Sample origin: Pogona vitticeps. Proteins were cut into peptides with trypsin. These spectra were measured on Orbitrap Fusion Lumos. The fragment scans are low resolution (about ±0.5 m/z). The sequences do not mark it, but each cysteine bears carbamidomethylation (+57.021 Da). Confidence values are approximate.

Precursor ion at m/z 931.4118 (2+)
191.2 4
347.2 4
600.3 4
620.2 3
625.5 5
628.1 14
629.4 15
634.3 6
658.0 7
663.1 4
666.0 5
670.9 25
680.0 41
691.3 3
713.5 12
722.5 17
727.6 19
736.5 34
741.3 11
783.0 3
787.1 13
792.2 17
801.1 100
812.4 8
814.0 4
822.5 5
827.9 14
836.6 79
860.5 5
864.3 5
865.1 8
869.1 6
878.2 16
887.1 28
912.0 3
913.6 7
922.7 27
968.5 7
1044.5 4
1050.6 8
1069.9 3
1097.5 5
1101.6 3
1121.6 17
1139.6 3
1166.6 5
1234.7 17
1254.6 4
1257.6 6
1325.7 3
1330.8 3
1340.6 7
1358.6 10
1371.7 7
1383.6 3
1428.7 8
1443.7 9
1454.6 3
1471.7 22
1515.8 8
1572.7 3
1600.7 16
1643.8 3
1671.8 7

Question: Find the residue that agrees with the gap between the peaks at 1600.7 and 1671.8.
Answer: Peak-to-peak difference 71.1; matches alanine (A), residue mass 71.0.

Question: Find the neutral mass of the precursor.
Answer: Neutral mass: 1860.809 Da; formula: (m/z − 1.00728) × 2.

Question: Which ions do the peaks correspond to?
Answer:
ion	m/z
y2+	191.2
y9+	1050.6
y10+	1121.6
y11+	1234.7
y12+	1371.7
y13+	1428.7
y14+	1515.8
b3+	347.2
b6+	628.1
b7+	741.3
b8+	812.4
b9+	968.5
b10+	1097.5
b11+	1257.6
b11++	629.4
b12+	1358.6
b12++	680.0
b13+	1471.7
b13++	736.5
b14+	1600.7
b14++	801.1
b15+	1671.8
b15++	836.6
b16++	887.1
y15-H2O++	814.0
b12-H2O+	1340.6
b12-H2O++	670.9
b13-NH3+	1454.6
a6+	600.3
a7+	713.5
a13+	1443.7
a14+	1572.7
a15+	1643.8
prec-H2O++	922.7

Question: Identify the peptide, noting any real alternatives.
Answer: CGESGHLARECTIEATA, 0.99

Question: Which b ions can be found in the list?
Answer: b3, b6, b7, b8, b9, b10, b11, b12, b13, b14, b15 and b16.

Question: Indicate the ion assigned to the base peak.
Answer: The ion b14++ accounts for m/z 801.1: the first 14 residues (CGESGHLARECTIE), charge 2+.